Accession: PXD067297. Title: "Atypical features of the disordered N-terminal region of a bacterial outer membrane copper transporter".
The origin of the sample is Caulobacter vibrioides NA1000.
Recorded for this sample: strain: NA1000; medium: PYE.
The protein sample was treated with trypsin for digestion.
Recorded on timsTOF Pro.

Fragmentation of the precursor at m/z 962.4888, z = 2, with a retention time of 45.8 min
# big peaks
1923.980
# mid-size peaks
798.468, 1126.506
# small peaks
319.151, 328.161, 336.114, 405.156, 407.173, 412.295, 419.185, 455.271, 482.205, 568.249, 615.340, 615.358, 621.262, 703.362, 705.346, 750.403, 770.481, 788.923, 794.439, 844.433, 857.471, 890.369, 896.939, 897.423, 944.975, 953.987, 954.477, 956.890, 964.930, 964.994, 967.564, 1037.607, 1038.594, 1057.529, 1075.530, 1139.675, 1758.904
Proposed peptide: AIKVGDTLPAATFMTSTAE
Reliability: low
Next best: nothing close
Neutral mass: 1922.963 Da
What each peak is: 1923.980 precursor; 798.468 b8; 1126.506 y11; 1758.904 b18-H2O; 844.433 b17-H2O 2+; 407.173 y4; 1037.607 b11; 750.403 b15-H2O 2+; 412.295 b4; 770.481 a8; 621.262 y6-H2O; 953.987 precursor-NH3 2+